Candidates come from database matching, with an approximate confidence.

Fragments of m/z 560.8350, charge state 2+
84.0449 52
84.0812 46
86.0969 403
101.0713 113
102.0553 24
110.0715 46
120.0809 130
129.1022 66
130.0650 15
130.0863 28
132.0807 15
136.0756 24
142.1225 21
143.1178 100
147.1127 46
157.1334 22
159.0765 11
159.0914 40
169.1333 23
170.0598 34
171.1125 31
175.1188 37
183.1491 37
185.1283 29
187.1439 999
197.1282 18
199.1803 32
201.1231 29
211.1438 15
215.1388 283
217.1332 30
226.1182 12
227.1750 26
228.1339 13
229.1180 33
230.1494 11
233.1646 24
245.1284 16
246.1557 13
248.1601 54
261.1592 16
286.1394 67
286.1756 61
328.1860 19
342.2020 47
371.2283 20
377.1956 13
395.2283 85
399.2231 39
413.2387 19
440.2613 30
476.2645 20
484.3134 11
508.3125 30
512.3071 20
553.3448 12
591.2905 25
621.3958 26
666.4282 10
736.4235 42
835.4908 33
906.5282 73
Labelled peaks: {"147.1127": "y1", "248.1601": "y2", "395.2283": "y3", "508.3125": "y4", "621.3958": "y5", "736.4235": "y6", "835.4908": "y7", "906.5282": "y8", "215.1388": "b2", "286.1756": "b3", "129.1022": "y1-H2O", "130.0863": "y1-NH3", "230.1494": "y2-H2O", "197.1282": "b2-H2O", "187.1439": "a2", "143.1178": "int(AV-CO)", "157.1334": "int(LA-CO)", "171.1125": "int(AV)", "185.1283": "int(LA)", "199.1803": "int(LL-CO)", "201.1231": "int(DL-CO)", "227.1750": "int(LL)", "229.1180": "int(DL)", "233.1646": "int(LF-CO)", "261.1592": "int(LF)", "286.1394": "int(AVD)", "328.1860": "int(VDL)", "342.2020": "int(DLL)", "399.2231": "int(LAVD)", "84.0812": "immonium K-NH3", "86.0969": "immonium L/I", "120.0809": "immonium F"}
Assignment: TLAVDLLFTK (prob. 99%)
Error: +1.3 ppm
Matched intensity: 79%
Bond coverage: 8 of 9
Taxon: Aliivibrio salmonicida
Observed mass: 1119.655 Da

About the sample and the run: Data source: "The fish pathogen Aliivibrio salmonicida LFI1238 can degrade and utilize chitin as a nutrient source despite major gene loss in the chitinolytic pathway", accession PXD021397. Species sampled: Aliivibrio salmonicida LFI1238. Sample conditions: strain: LFI1238; medium: minimal medium with 1% beta-chitin as sole carbon source; time: mid-exponential phase. Digestion enzyme: trypsin. Instrument and fragmentation method: Q Exactive, HCD.